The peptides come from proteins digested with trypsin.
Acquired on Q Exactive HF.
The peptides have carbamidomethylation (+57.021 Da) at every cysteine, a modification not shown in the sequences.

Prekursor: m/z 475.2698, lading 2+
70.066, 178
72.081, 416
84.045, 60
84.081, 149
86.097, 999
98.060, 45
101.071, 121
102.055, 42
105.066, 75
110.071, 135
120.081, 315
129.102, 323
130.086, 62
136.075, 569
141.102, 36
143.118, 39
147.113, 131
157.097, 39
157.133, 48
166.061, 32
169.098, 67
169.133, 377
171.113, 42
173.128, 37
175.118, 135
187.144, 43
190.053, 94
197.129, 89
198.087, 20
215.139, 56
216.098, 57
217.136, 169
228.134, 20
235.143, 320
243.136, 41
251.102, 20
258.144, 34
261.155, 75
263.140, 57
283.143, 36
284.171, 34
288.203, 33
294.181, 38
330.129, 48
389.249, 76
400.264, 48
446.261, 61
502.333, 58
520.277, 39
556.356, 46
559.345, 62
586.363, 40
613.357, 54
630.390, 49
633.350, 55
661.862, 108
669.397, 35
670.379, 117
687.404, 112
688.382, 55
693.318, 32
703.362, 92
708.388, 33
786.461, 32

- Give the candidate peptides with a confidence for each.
  YVQLGLEK - 0.99

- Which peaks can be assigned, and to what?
  V immonium 72.081; E-H2O immonium 84.045; K-NH3 immonium 84.081; L/I immonium 86.097; Q immonium 101.071; E immonium 102.055; y1-H2O 129.102; y1-NH3 130.086; Y immonium 136.075; int(LG-CO) 143.118; y1 147.113; int(LG) 171.113; int(LE-CO) 215.139; int(VQ) 228.134; a2 235.143; int(LE) 243.136; y2-H2O 258.144; b2 263.140; y4 446.261; y5 559.345; y6-H2O 669.397; y6-NH3 670.379; y6 687.404